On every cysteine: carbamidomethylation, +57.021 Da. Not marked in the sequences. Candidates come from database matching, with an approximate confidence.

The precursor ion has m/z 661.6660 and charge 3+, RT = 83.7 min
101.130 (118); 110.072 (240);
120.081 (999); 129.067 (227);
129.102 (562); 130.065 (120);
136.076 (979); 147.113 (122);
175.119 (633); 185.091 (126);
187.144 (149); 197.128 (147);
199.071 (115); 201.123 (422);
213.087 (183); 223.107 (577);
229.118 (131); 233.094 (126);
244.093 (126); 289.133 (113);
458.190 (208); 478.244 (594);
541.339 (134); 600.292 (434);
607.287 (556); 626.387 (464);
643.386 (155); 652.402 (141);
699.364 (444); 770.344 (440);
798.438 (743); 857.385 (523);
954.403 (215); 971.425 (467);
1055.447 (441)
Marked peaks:
136.08 immonium Y
798.44 b7
175.12 y1
478.24 y4
607.29 y5
857.39 y7
971.43 y8
699.36 b6
1055.45 y9-17
770.34 y6
600.29 b5
201.12 internal ID-28
954.40 y8-17
458.19 internal DQDV
229.12 internal ID
244.09 internal DQ
289.13 y2-17
First choice: KIDQDVVITNSYETAMR
Confidence in the match: 99%
Competing matches: none
Theoretical neutral mass: 1981.9779 Da
Mass error: -0.9 ppm
Bond coverage: 9 of 16
Source protein: Nipped-B-like protein (NIPBL, Q6KC79)
Residues: 1520-1536

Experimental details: Organism of origin: Homo sapiens. Sample details: strain: HUVEC (primary human umbilical vein endothelial cells); material: endothelial cells; treatment: interleukin 1-beta; extract: nuclear protein fraction; method: label-free DDA, Q Exactive. Protease: trypsin. The fragmentation method was HCD.